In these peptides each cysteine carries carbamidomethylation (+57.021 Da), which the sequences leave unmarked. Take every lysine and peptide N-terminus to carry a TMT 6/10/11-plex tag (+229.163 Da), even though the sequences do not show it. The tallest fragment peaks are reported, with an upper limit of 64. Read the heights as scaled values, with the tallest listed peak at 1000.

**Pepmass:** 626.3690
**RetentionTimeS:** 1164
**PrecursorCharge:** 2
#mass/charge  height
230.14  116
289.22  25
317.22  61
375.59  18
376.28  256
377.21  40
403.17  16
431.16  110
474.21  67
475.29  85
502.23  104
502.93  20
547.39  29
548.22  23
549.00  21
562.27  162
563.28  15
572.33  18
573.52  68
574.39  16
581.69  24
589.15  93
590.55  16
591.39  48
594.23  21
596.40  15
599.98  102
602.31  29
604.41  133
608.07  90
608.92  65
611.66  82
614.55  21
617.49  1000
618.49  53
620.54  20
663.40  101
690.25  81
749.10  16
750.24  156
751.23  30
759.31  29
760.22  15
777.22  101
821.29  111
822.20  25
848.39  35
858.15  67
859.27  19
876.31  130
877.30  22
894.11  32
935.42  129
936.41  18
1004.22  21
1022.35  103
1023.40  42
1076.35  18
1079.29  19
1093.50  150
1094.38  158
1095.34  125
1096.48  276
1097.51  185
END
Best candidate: SNASTSVK 0.99
Mods: only the fixed ones
Calculated mass: 1250.7236 Da
Share of listed intensity explained: 56%
Cleavages seen: 7 of 7
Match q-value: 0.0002
Protein: Probable JmjC domain-containing histone demethylation protein 2C (Jmjd1c, Q69ZK6)
Measured neutral mass: 1250.723 Da
Residues the ladder does not order: none
Assignments:
m/z 289.22: a1
m/z 317.22: b1
m/z 376.28: y1
m/z 377.21: y1 isotope
m/z 431.16: b2
m/z 474.21: a3
m/z 475.29: y2
m/z 502.23: b3
m/z 562.27: y3
m/z 563.28: y3 isotope
m/z 589.15: b4
m/z 617.49: parent-H2O++
m/z 663.40: y4
m/z 690.25: b5
m/z 750.24: y5
m/z 751.23: y5 isotope
m/z 759.31: b6-H2O
m/z 777.22: b6
m/z 821.29: y6
m/z 822.20: y6 isotope
m/z 848.39: a7
m/z 876.31: b7
m/z 877.30: b7 isotope
m/z 935.42: y7
m/z 936.41: y7 isotope

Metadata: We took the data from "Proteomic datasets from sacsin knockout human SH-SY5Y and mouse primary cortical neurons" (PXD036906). Sample organism: Mus musculus. The digestion used trypsin. How were the ions fragmented? By CID. Low-resolution MS/MS; allow 0.5 m/z on fragment masses.